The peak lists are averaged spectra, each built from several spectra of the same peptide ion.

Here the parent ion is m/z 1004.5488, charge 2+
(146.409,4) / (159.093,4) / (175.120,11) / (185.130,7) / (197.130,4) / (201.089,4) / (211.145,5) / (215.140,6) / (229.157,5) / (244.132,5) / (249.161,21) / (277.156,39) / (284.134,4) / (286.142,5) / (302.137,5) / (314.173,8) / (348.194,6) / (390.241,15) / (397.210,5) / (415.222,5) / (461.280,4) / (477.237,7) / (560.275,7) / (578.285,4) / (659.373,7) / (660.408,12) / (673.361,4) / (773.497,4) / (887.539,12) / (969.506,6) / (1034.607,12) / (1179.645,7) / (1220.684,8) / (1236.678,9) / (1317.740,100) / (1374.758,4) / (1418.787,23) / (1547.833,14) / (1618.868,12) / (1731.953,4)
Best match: IYLAETPWFNISATIIR (almost certain)
Modified residues: none; Chemical formula: C96H146N22O25; Calculated monoisotopic mass: 2007.0829 Da; Intensity explained: 84%; Bonds covered: 11 of 16; Protein: Nicotinate-nucleotide adenylyltransferase (nadD, P0A752); Taxon: Escherichia coli; Stretches of unproven order: I1-Y2, S12-I16
What each peak is: y1+ 175.120, y6+ 660.408, y7+ 773.497, y8+ 887.539, y9+ 1034.607, y10+ 1220.684, y11+ 1317.740, y11++ 659.373, y12+ 1418.787, y13+ 1547.833, y14+ 1618.868, y15+ 1731.953, b2+ 277.156, b3+ 390.241, b4+ 461.280, b6-H2O+ 673.361, a2+ 249.161, internal LA 185.130, internal TI-H2O 197.130, internal AE 201.089, internal TI 215.140, internal AET 302.137, internal LAE 314.173, internal YLA 348.194, internal LAET 415.222, internal YLAE 477.237, imm(W) 159.093

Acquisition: The specimen is from Escherichia coli. Frag. method: HCD.